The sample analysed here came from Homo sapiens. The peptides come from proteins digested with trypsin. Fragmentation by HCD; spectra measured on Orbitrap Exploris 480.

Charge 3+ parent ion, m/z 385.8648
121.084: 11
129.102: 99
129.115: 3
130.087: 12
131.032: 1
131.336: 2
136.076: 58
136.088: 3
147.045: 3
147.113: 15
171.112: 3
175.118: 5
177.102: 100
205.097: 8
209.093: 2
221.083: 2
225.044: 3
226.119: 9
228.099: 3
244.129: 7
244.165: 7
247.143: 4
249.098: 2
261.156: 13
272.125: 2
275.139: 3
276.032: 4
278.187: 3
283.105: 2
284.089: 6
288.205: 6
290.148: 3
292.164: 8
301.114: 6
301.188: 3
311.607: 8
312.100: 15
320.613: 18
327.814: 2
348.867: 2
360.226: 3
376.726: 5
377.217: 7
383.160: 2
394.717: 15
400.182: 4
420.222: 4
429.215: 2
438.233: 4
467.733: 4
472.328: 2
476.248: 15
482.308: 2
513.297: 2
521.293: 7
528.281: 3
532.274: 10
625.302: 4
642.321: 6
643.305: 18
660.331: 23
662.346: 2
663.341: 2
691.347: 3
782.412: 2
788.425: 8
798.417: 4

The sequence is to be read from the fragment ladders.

The neutral mass calculated from the precursor m/z 385.8648 and charge 3+ is 1154.573 Da.

Starting from water plus a proton (19.018), the y series reads from the C-terminus:
y1 147.113: +128.095 = K
y2 261.156: +114.043 = N
y3 360.226: +99.070 = V
y4 532.274: +172.048 = D(+57.02)
y5 660.331: +128.057 = Q
y6 788.425: +128.094 = K
Subtract the last y ion from the whole peptide (MH+): 367.15 = a gap, not read here

What the steps support is [gap 367.15]KQD(cam)VNK; they leave the rest open.

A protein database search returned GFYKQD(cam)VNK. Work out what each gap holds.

The gap of 367.15 is GFY, calculated 367.153.
Total: 1154.572 Da calculated, 1154.573 Da from the precursor.

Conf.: fairly high, 90%
Labelled peaks: y1 147.113; y2 261.156; y3 360.226; y4 532.274; y5 660.331; y6 788.425; y6(2+) 394.717; y7(2+) 476.248; b2 205.097; y1-H2O 129.102; y1-NH3 130.087; y2-NH3 244.129; y5-H2O 642.321; y5-NH3 643.305; y7-NH3(2+) 467.733; a2 177.102; int. D(cam)V 272.125; int. YK 292.164; int. QD(cam) 301.114; int. QD(cam)V 400.182; int. YKQ 420.222; int. KQD(cam)V 528.281; imm Y 136.076